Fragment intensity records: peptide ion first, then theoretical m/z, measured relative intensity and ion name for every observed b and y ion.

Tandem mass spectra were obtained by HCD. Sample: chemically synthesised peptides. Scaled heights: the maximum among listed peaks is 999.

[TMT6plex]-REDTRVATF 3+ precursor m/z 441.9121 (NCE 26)
mz:166.086 int:431 (y1) / mz:193.639 int:34 (b1++) / mz:258.161 int:69 (b2++) / mz:267.134 int:155 (y2) / mz:315.674 int:999 (b3++) / mz:366.198 int:17 (b4++) / mz:437.239 int:52 (y4) / mz:444.248 int:69 (b5++) / mz:515.314 int:34 (b2) / mz:529.301 int:103 (b7++) /
mz:579.825 int:69 (b8++) / mz:593.341 int:34 (y5) / mz:630.341 int:34 (b3) / mz:694.388 int:534 (y6) / mz:809.415 int:52 (y7)

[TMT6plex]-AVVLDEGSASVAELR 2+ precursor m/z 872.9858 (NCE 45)
mz:175.119 int:639 (y1) / mz:288.203 int:519 (y2) / mz:301.207 int:999 (b1) / mz:400.276 int:759 (b2) / mz:417.246 int:30 (y3) / mz:488.283 int:80 (y4) / mz:499.344 int:450 (b3) / mz:587.351 int:70 (y5) / mz:612.428 int:180 (b4) / mz:674.383 int:50 (y6) /
mz:727.455 int:370 (b5) / mz:745.420 int:70 (y7) / mz:832.452 int:40 (y8) / mz:856.498 int:90 (b6) / mz:889.474 int:220 (y9) / mz:913.519 int:80 (b7) / mz:1018.516 int:390 (y10) / mz:1133.543 int:120 (y11) / mz:1158.620 int:50 (b10) / mz:1246.627 int:140 (y12) /
mz:1345.696 int:130 (y13) / mz:1444.764 int:80 (y14)

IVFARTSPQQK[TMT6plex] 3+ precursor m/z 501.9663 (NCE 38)
mz:213.160 int:100 (b2) / mz:365.226 int:20 (y4++) / mz:376.276 int:170 (y1) / mz:504.334 int:130 (y2) / mz:537.317 int:30 (y7++) / mz:564.812 int:10 (b10++) / mz:572.835 int:110 (y8++) / mz:632.393 int:30 (y3) / mz:646.370 int:999 (y9++) / mz:695.904 int:240 (y10++) /
mz:729.446 int:70 (y4) / mz:775.446 int:30 (b7) / mz:816.478 int:30 (y5) / mz:917.525 int:30 (y6)

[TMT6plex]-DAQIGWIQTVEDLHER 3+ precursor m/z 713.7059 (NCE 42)
mz:175.119 int:260 (y1) / mz:221.114 int:10 (y3++) / mz:304.162 int:100 (y2) / mz:345.197 int:170 (b1) / mz:416.234 int:270 (b2) / mz:441.220 int:130 (y3) / mz:449.225 int:30 (y7++) / mz:544.293 int:999 (b3) / mz:554.305 int:460 (y4) / mz:657.377 int:290 (b4) /
mz:669.331 int:130 (y5) / mz:714.398 int:929 (b5) / mz:798.374 int:110 (y6) / mz:897.442 int:100 (y7) / mz:900.478 int:170 (b6) / mz:998.490 int:120 (y8) / mz:1013.562 int:20 (b7) / mz:1126.549 int:70 (y9) / mz:1239.633 int:20 (y10)